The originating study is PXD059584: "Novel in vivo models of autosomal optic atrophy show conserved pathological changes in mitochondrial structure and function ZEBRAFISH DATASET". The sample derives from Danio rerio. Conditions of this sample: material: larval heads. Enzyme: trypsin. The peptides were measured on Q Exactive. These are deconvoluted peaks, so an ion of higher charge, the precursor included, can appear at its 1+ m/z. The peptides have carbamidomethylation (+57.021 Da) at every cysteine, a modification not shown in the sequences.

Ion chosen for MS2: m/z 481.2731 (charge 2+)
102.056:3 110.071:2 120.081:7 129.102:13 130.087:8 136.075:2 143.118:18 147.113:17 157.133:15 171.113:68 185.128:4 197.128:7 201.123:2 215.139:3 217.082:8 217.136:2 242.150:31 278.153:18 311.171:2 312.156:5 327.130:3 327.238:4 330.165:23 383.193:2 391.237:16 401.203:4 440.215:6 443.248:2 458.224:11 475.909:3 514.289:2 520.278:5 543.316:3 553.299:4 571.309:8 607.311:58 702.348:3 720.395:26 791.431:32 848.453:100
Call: LGAISELMK [confident, 99%]
Theoretical neutral mass: 960.5314 Da; Mass error: +0.3 ppm; Explained intensity: 89%; Cleavages seen: 8 of 8; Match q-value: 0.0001; From protein: Apolipoprotein Eb (apoeb, O42364); Location: 201-209; Observed mass: 960.532 Da; Order not fixed by the main ion series: none
Annotated peaks:
102.056 3 imm E
110.071 2 none
120.081 7 none
129.102 13 y1-H2O
130.087 8 y1-NH3
136.075 2 none
143.118 18 a2
147.113 17 y1
157.133 15 int(AI-CO)
171.113 68 b2
185.128 4 int(AI)
197.128 7 none
201.123 2 int(IS)
215.139 3 none
217.082 8 int(SE)
217.136 2 none
242.150 31 b3
278.153 18 y2
311.171 2 none
312.156 5 int(ISE-H2O)
327.130 3 none
327.238 4 none
330.165 23 int(ISE)
383.193 2 none
391.237 16 y3
401.203 4 int(AISE)
440.215 6 none
443.248 2 int(ISEL)
458.224 11 none
475.909 3 none
514.289 2 none
520.278 5 y4
543.316 3 a6
553.299 4 b6-H2O
571.309 8 b6
607.311 58 y5
702.348 3 none
720.395 26 y6
791.431 32 y7
848.453 100 y8